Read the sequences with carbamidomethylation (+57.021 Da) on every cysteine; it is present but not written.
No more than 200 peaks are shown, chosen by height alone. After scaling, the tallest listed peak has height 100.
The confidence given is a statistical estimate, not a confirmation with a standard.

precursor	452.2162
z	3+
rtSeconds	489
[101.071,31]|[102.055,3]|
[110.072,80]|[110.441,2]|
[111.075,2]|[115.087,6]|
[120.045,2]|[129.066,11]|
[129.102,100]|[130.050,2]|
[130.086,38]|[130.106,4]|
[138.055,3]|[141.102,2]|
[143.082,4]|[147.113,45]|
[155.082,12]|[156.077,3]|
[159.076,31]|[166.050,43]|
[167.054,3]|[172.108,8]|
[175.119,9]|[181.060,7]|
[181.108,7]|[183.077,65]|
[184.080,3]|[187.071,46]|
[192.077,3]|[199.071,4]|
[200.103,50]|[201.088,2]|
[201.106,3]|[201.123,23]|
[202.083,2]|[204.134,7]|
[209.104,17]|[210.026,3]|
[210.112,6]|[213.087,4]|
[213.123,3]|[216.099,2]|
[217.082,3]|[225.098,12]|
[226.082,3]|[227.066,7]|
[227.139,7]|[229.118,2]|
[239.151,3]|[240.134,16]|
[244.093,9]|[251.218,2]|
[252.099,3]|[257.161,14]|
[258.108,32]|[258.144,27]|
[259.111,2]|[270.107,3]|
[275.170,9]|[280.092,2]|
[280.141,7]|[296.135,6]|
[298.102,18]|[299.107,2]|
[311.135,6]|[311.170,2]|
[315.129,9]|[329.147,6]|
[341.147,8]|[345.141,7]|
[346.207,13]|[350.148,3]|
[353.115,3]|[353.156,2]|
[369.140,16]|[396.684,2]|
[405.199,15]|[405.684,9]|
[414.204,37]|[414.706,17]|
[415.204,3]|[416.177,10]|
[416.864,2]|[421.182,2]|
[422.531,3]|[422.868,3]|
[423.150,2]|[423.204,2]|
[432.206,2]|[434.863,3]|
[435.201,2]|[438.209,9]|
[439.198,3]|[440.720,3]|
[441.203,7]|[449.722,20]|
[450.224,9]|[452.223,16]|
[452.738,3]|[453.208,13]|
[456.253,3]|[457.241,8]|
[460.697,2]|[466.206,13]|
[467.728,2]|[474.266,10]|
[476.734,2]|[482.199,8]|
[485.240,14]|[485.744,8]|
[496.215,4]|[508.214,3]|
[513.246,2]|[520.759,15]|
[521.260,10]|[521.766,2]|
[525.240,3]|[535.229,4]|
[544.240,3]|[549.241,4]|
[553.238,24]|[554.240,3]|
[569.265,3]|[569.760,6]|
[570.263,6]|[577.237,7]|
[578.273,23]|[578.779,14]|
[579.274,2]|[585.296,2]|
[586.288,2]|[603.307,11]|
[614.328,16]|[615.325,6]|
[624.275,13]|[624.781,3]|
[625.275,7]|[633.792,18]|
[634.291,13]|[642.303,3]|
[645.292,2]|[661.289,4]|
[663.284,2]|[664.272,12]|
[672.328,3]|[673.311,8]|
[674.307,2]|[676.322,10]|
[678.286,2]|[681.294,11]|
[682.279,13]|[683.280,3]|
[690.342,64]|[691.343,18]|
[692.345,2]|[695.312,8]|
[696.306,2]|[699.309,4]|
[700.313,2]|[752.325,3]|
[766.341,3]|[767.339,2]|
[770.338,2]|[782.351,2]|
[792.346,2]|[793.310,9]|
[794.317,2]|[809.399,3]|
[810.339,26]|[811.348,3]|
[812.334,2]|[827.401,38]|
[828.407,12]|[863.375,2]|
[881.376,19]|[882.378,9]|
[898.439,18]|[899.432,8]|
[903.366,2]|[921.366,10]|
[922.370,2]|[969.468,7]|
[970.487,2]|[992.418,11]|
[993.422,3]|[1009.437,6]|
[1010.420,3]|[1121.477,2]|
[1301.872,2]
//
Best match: AQDAAAHSEQAQK
Match probability: 99%
Next best: none
Modifications: none
Elemental formula: C54H87N19O22
Explained intensity: 69%
Cleavages seen: 12 of 12
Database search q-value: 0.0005
Neutral mass: 1353.627 Da
Order not shown by the fragments: none
Fragment annotation:
y1: 147.113
y2: 275.170
y3: 346.207
y4: 474.266
y5: 603.307
y6: 690.342
y7: 827.401
y7^2+: 414.204
y8: 898.439
y8^2+: 449.722
y9: 969.468
y9^2+: 485.240
y10^2+: 520.759
y11^2+: 578.273
y12^2+: 642.303
b2: 200.103
b3: 315.129
b8: 752.325
b9: 881.376
b10: 1009.437
y1-H2O: 129.102
y1-NH3: 130.086
y2-H2O: 257.161
y2-NH3: 258.144
y4-H2O: 456.253
y4-NH3: 457.241
y5-H2O: 585.296
y5-NH3: 586.288
y6-H2O: 672.328
y6-NH3: 673.311
y7-H2O: 809.399
y7-H2O^2+: 405.199
y8-H2O^2+: 440.720
y9-NH3^2+: 476.734
y11-H2O^2+: 569.265
y11-NH3^2+: 569.760
y12-NH3^2+: 633.792
b2-NH3: 183.077
b3-NH3: 298.102
b4-NH3: 369.140
b5-H2O: 439.198
b10-NH3: 992.418
b10-H2O^2+: 496.215
a2: 172.108
internal AA-CO: 115.087
internal AA: 143.082
internal DA-CO: 159.076
internal AH-CO: 181.108
internal DA: 187.071
internal SE-H2O: 199.071
internal AH: 209.104
internal QD-CO: 216.099
internal SE: 217.082
internal HS: 225.098
internal QD: 244.093
internal EQ: 258.108
internal AAH: 280.141
internal AHS: 296.135
internal EQA-H2O: 311.135
internal EQA: 329.147
internal SEQ: 345.141
internal SEQA: 416.177
internal HSEQ: 482.199
imm. Q: 101.071
imm. E: 102.055
imm. H: 110.072
imm. H M+1: 111.075
y1-H2O M+1: 130.106
b2-NH3 M+1: 184.080
b2 M+1: 201.106
internal EQ M+1: 259.111
b3-NH3 M+1: 299.107
y7^2+ M+1: 414.706
y7^2+ M+2: 415.204
y8^2+ M+1: 450.224
y9^2+ M+1: 485.744
y10^2+ M+1: 521.260
y10^2+ M+2: 521.766
y11-NH3^2+ M+1: 570.263
y11^2+ M+1: 578.779
y12-NH3^2+ M+1: 634.291
y6 M+1: 691.343
y6 M+2: 692.345
y7 M+1: 828.407
b9 M+1: 882.378
b10-NH3 M+1: 993.422

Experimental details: Digestion protease: trypsin. Spectra were acquired on Q Exactive.